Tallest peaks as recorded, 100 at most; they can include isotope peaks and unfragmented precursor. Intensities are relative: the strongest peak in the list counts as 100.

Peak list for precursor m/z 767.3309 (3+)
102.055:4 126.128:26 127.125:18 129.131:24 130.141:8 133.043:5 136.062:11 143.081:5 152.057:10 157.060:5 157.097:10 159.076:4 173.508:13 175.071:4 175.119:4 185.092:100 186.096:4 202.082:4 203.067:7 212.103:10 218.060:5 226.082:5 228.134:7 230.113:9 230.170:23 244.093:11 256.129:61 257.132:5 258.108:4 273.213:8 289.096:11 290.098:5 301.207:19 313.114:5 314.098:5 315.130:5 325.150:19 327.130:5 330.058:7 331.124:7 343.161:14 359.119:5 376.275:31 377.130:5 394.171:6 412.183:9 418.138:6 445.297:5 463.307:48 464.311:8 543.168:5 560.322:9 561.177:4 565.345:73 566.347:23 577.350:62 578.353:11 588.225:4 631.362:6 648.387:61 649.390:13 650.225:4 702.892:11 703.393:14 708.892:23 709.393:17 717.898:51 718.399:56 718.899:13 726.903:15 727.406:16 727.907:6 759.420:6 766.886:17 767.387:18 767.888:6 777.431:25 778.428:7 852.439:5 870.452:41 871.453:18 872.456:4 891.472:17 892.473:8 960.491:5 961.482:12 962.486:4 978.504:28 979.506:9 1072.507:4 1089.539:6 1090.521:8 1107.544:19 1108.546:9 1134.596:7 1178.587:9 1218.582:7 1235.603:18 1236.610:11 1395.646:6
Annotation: 376.275 (y1), 463.307 (y2), 577.350 (y3), 648.387 (y4), 777.431 (y5), 891.472 (y6), 978.504 (y7), 1107.544 (y8), 1178.587 (y9), 1235.603 (y10), 1395.646 (y11), 185.092 (b2), 256.129 (b3), 343.161 (b4), 445.297 (y2-H2O), 560.322 (y3-NH3), 631.362 (y4-NH3), 759.420 (y5-H2O), 960.491 (y7-H2O), 961.482 (y7-NH3), 1089.539 (y8-H2O), 1090.521 (y8-NH3), 1218.582 (y10-NH3), 325.150 (b4-H2O), 412.183 (b5-H2O), 157.097 (a2), 228.134 (a3), 143.081 (internal AA), 157.060 (internal SS-H2O), 159.076 (internal AS), 175.071 (internal SS), 202.082 (internal SN), 203.067 (internal SD), 212.103 (internal AAS-H2O), 218.060 (internal C[+57.0215]G), 226.082 (internal NE-H2O), 230.113 (internal AAS), 244.093 (internal NE), 258.108 (internal GAE), 289.096 (internal AC[+57.0215]G), 290.098 (internal SSD), 313.114 (internal ESN-H2O), 315.130 (internal NEA), 331.124 (internal ESN), 377.130 (internal SSSD), 418.138 (internal C[+57.0215]GAE), 102.055 (imm E), 133.043 (imm C(cam)), 230.170 (tag ion), 126.128 (reporter), 127.125 (reporter), 129.131 (reporter), 130.141 (reporter), 186.096 (b2 isotope), 257.132 (b3 isotope), 464.311 (y2 isotope), 578.353 (y3 isotope), 649.390 (y4 isotope), 778.428 (y5 isotope), 892.473 (y6 isotope), 962.486 (y7-NH3 isotope), 979.506 (y7 isotope), 1108.546 (y8 isotope), 1236.610 (y10 isotope)
Candidates, best first:
1. [+42.0106]-AAASSSDSDAC[+57.0215]GAESNEANSK[+229.1629] (0.99)
Theoretical neutral mass: 2298.9709 Da
Share of listed intensity explained: 63%
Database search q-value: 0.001
Source protein: BBSome complex member BBS1 (BBS1, Q8NFJ9)
Position in protein: 2-22
Precursor neutral mass: 2298.971 Da

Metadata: Source species: Homo sapiens. The sample: material: pituitary tumour tissue; clinical group: non-functioning pituitary tumour; extract: TiO2 phosphopeptide enrichment; tmt channels: non-invasive/non-recurrent (126), invasive (127, 129), recurrent (130); fraction: bRPLC fraction 9. Digestion enzyme: trypsin. Data were collected with HCD fragmentation on LTQ Orbitrap.